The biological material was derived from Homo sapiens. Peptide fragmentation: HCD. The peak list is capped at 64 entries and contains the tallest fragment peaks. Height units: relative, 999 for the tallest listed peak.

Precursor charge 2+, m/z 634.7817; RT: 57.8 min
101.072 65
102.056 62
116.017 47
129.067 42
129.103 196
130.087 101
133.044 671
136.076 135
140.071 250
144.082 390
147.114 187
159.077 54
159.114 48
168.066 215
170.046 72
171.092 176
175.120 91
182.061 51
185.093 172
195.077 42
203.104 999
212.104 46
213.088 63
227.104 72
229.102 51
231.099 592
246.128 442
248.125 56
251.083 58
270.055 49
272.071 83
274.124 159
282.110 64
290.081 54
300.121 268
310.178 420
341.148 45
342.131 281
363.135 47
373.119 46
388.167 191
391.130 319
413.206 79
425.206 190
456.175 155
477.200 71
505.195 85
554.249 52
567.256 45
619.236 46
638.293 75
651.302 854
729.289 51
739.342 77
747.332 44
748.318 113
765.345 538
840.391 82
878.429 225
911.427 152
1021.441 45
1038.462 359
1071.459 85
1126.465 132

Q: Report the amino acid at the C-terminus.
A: K, that is, lysine.

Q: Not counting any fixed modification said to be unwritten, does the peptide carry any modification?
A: Yes, the following: carbamidomethylation on C3 and deamidation on Q7.

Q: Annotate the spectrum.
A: y1 at 147.114, y2 at 310.178, y3 at 425.206, y4 at 554.249, y5 at 651.302, y6 at 765.345, y7 at 878.429, y8 at 1038.462, b2 at 231.099, b3 at 391.130, y1-18 at 129.103, y1-17 at 130.087, y6-18 at 747.332, y6-17 at 748.318, y8-17 at 1021.441, b2-18 at 213.088, b3-18 at 373.119, a2 at 203.104, a3 at 363.135, internal NP at 212.104, internal PQ[Deamidated] at 227.104, internal C[Carbamidomethyl]I-28 at 246.128, internal EC[Carbamidomethyl]-18 at 272.071, internal C[Carbamidomethyl]I at 274.124, internal EC[Carbamidomethyl] at 290.081, internal NPQ[Deamidated] at 341.148, internal PQ[Deamidated]D at 342.131, internal C[Carbamidomethyl]IN at 388.167, internal NPQ[Deamidated]D at 456.175, internal PQ[Deamidated]DY at 505.195, immonium E at 102.056, immonium C(cam) at 133.044, immonium Y at 136.076

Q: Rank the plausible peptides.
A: TEC[Carbamidomethyl]INPQ[Deamidated]DYK
P(correct): 0.99